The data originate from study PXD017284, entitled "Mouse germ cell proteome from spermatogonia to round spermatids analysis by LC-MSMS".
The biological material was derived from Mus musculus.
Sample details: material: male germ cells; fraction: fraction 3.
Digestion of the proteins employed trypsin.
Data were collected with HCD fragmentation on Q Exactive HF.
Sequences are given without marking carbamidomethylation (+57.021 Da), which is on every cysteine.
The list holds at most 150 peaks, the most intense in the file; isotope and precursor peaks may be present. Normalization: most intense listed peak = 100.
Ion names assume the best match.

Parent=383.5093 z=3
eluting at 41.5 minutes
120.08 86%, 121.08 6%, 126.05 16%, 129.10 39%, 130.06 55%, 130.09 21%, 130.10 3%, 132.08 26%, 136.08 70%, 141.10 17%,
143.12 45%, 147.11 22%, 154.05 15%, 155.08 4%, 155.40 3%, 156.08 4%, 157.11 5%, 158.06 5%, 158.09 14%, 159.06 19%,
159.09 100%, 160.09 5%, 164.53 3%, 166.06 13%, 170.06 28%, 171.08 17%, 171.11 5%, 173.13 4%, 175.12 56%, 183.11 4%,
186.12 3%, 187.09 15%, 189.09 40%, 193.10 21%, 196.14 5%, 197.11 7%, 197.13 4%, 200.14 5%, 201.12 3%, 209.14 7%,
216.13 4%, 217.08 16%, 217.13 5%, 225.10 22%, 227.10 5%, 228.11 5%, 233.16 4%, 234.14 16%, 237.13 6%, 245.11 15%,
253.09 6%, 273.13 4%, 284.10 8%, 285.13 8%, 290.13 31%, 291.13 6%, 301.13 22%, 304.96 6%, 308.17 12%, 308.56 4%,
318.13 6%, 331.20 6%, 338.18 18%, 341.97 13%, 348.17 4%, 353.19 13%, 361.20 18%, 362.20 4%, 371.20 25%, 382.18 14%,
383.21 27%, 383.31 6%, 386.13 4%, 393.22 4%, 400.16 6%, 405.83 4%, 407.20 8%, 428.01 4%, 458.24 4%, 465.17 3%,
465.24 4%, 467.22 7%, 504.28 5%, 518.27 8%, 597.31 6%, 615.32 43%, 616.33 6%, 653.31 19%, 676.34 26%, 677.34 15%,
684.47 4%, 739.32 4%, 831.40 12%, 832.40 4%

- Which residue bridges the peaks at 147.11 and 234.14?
  The residue mass of serine (S) is 87.03, which matches the gap of 87.03.

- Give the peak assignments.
  imm(F) (120.08); imm(F) isotope (121.08); y1-H2O (129.10); y1-NH3 (130.09); y1 (147.11); imm(W) (159.09); imm(W) isotope (160.09); y2-H2O (216.13); y2 (234.14); a2 (290.13); a2 isotope (291.13); y5²⁺ (308.17); b2 (318.13); y3-H2O (353.19); y3 (371.20); internal PFH (382.18); y7-H2O²⁺ (407.20); y4 (518.27); y5-H2O (597.31); y5 (615.32); y5 isotope (616.33); y7 (831.40); y7 isotope (832.40)

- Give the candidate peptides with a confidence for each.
  1. MWSEPFHSK (confidence 0.99)